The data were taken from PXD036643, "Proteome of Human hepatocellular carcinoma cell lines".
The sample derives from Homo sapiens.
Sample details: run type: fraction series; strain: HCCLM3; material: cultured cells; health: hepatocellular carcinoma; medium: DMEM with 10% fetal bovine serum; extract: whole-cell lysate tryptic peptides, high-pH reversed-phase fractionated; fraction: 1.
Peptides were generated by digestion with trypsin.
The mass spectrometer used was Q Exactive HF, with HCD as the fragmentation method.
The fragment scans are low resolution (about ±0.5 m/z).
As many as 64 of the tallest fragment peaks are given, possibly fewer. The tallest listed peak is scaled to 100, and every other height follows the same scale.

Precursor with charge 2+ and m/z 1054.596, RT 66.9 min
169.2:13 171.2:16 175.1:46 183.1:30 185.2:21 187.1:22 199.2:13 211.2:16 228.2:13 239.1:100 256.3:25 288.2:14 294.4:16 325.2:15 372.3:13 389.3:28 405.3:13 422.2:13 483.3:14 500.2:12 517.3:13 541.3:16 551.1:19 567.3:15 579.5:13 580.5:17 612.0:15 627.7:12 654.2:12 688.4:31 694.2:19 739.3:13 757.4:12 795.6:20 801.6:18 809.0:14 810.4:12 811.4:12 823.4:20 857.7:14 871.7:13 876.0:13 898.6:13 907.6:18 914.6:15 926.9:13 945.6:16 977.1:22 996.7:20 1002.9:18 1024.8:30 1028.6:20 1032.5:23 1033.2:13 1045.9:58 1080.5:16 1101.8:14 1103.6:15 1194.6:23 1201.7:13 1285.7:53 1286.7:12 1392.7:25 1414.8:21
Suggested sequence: VRPLNNEGSLNLLGLETIR 0.99
Theoretical neutral mass: 2107.1750 Da; Intensity explained: 45%; Backbone bonds with an ion: 11 of 18; Protein match: Serine/threonine-protein kinase MRCK alpha (CDC42BPA, Q5VT25); Position in protein: 1489-1507; Organism: Homo sapiens
Marked peaks:
  239.1 b2-NH3
  1045.9 parent-H2O²⁺
  1285.7 y12
  175.1 y1
  688.4 y6
  389.3 y3
  256.3 b2
  1194.6 b11
  1414.8 y13
  1028.6 y9
  823.4 b7
  801.6 y7
  580.5 b5
  1080.5 b10
  914.6 y8
  325.2 a3
  288.2 y2
  228.2 a2
  372.3 y3-NH3
  500.2 y4-H2O
  1286.7 y12 13C